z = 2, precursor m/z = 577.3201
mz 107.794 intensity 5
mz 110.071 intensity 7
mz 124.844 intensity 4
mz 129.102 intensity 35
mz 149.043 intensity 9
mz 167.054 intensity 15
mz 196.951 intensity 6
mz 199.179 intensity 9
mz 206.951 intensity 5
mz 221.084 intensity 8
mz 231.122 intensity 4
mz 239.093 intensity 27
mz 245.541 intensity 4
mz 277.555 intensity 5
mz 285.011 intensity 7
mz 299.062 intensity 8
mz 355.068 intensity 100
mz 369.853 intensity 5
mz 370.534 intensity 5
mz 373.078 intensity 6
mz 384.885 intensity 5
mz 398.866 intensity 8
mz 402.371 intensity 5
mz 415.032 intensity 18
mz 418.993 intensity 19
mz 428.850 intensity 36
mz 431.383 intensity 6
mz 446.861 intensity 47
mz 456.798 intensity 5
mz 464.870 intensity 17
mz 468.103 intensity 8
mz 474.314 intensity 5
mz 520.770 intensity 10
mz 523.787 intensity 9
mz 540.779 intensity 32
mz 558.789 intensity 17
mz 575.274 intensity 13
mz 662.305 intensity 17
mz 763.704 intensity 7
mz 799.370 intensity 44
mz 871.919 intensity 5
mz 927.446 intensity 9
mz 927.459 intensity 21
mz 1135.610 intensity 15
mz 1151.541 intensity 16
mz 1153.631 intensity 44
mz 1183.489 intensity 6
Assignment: ILKHSPESSR
ID confidence: high, 99%
Cleavages seen: 5 of 9 | Protein match: Golgi-associated plant pathogenesis-related protein 1 (GLIPR2, Q9H4G4) | Protein positions: 51-60 | Neutral mass: 1152.626 Da | Order taken from the database: P6-R10
Matched peaks: 575.274 (y(5)) | 662.305 (y(6) +S) | 799.370 (y(7) +H) | 927.459 (y(8) +K) | 520.770 (y(9)²⁺ +L) | 474.314 (b(4)-H2O) | 199.179 (a(2)) | 1153.631 (prec) | 110.071 (immonium H)

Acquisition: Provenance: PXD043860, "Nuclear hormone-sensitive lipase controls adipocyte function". The sample originates from Homo sapiens. Proteins were subjected to digestion with trypsin. The instrument in this experiment was Q Exactive. The peak lists were processed by MaxQuant, which moves fragments of known charge to their 1+ m/z.